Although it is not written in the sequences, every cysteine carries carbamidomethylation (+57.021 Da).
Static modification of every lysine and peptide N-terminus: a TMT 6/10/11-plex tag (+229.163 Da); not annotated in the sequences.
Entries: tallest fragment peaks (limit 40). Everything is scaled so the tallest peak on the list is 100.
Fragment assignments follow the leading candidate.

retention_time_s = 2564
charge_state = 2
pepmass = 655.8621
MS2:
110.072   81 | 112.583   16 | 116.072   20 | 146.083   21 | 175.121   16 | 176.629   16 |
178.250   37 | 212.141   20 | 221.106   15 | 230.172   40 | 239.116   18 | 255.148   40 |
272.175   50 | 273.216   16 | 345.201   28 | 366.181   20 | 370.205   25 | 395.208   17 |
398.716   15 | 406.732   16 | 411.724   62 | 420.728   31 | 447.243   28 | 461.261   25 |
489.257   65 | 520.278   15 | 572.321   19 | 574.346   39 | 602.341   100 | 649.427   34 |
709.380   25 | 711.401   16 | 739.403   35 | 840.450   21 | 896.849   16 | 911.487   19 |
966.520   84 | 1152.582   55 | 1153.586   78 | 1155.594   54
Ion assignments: 175.12 y1 +R, 272.18 y2 +P, 572.32 y5 +TAQ, 709.38 y6 +H, 966.52 y9 +GSI, 345.20 b1 +D, 489.26 b3 +GS, 602.34 b4 +I, 739.40 b5 +H, 370.21 b5^2, 840.45 b6 +T, 420.73 b6^2, 911.49 b7 +A, 520.28 b8^2 +Q, 255.15 y2-NH3, 411.72 b6-H2O^2, 447.24 b7-H2O^2, 461.26 a3, 574.35 a4, 221.11 internal HT-H2O, 239.12 internal HT, 395.21 internal GSIH, 110.07 immonium H, 230.17 cleaved tag
Assignment: DGSIHTAQPR
ID confidence: 99%
Alternative assignments: none in contention
Molecular formula: C52[13C]4H92N17[15N]O18
Calculated mass: 1309.6942 Da
Backbone bonds with an ion: 8 of 9
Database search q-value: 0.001
Source protein: Transcriptional regulator, TetR family (Dhaf_1380, B8G2B8)
Protein positions: 143-152
Measured neutral mass: 1309.710 Da
Residues whose order the peaks leave open: G2-S3

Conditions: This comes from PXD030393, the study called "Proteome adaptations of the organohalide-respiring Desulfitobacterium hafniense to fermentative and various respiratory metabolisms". Organism: Desulfitobacterium hafniense DCB-2. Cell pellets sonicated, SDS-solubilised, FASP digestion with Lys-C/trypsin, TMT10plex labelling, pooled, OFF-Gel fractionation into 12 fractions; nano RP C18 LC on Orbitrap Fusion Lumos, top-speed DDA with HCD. Recorded for this sample: strain: DCB-2; material: cells; extract: OFF-Gel peptide fraction; fraction: 10. Digested with trypsin. The spectra come from Orbitrap Fusion Lumos, and fragmentation was by HCD.